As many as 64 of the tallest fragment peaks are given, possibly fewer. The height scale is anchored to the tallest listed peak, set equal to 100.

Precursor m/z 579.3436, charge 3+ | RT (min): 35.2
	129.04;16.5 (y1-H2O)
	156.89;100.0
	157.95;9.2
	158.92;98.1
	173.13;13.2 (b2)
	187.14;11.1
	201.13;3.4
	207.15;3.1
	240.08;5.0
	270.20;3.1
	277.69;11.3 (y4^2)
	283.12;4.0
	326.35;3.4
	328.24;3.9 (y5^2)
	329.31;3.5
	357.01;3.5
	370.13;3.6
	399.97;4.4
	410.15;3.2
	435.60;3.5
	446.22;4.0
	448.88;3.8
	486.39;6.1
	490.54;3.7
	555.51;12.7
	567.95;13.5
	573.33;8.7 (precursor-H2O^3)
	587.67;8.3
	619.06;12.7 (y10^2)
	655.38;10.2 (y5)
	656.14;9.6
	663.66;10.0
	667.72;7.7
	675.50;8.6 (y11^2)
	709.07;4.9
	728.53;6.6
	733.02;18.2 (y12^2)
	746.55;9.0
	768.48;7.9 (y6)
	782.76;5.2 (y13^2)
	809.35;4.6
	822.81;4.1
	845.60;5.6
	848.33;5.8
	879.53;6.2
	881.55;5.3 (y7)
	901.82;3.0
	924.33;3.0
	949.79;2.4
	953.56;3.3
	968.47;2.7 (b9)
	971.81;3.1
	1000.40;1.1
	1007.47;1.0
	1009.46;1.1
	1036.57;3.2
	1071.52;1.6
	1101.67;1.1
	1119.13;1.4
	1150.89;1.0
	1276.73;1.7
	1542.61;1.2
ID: ATVDLKQVLLTHNRK - 99%
Modified residues: none | Theoretical neutral mass: 1735.0105 Da | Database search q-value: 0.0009 | From protein: NEDD4-like E3 ubiquitin-protein ligase WWP1 (Wwp1, Q8BZZ3) | Protein positions: 97-111 | Order taken from the database: A1-T2, K6-V8, H12-K15

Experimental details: organism=Mus musculus. Conditions of this sample: strain: Swiss; material: brain synaptic membrane fraction; time: postnatal day 15. The sample was digested using trypsin. The spectra come from Orbitrap Fusion, and fragmentation was by HCD. The fragment scans are low resolution (about ±0.5 m/z).